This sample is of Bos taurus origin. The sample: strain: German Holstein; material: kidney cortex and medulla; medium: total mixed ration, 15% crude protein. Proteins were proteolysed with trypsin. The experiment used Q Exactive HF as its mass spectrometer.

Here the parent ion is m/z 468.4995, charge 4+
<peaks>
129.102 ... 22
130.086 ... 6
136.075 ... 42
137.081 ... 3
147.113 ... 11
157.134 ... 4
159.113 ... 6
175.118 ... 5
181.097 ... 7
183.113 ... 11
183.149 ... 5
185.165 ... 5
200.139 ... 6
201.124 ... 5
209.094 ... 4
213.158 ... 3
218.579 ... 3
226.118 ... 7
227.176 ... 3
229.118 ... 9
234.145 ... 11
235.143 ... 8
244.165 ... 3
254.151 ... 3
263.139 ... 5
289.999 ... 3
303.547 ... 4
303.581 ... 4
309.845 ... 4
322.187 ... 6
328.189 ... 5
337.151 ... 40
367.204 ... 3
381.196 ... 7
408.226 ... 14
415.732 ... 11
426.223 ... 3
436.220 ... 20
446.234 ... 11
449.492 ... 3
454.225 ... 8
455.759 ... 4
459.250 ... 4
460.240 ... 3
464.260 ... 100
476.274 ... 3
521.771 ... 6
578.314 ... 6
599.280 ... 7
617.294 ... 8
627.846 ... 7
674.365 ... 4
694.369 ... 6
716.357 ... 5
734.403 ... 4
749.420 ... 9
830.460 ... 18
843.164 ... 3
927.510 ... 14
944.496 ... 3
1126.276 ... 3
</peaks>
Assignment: EPQVYVLDPPKEELSK (confidence 0.99)
PTMs: none
Formula: C85H135N19O28
Backbone bonds with an ion: 10 of 15
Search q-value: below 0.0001
Observed mass: 1869.969 Da
Order not shown by the fragments: E1-V4, K11-E12, E13-L14
Ion assignments:
y1	147.113
y2	234.145
y4	476.274
y6^2	367.204
y7	830.460
y7^2	415.732
y8	927.510
y8^2	464.260
y8^3	309.845
y9^2	521.771
y10^2	578.314
y11^2	627.846
b4	454.225
b5	617.294
b6	716.357
y1-H2O	129.102
y1-NH3	130.086
y4-NH3	459.250
b2-H2O	209.094
b3-H2O	337.151
b4-H2O	436.220
b5-H2O	599.280
int(LS-H2O)	183.113
int(VL-CO)	185.165
int(LS)	201.124
int(VL)	213.158
int(PQ)	226.118
int(LD)	229.118
int(VY-CO)	235.143
int(VY)	263.139
int(PPKEEL)	694.369
Y immonium	136.075
Y immonium 13C	137.081